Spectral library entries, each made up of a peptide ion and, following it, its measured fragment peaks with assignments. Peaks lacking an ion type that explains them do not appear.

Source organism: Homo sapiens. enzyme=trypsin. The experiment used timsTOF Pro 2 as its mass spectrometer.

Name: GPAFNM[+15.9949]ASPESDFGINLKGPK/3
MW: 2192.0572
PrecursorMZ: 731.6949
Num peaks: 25
429.158 27 internal PESD
429.277 24 y4
617.247 24 b6-NH3
656.402 84 y6
701.368 49 y13^2
705.309 35 b7
769.502 33 y7
771.400 13 y15-H2O^2
792.332 75 b8
809.490 12 y8-NH3
826.507 86 y8
889.383 11 b9
973.579 91 y9
1010.992 10 y19-H2O^2
1018.445 35 b10
1088.593 56 y10
1175.646 100 y11
1220.495 40 b12
1367.546 10 b13
1401.729 29 y13
1488.756 77 y14
1559.805 80 y15
1820.891 62 y17
1949.962 10 y18-H2O
2020.989 9 y19-H2O
Chance of being right: 0.99

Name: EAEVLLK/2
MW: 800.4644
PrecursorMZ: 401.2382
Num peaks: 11
242.186 2 y2-H2O
260.197 27 y2
312.117 5 b3-H2O
330.125 3 b3
373.280 43 y3
411.191 15 b4-H2O
472.349 32 y4
542.277 2 b5
583.381 27 y5-H2O
601.387 100 y5
672.422 19 y6
Chance of being right: 0.99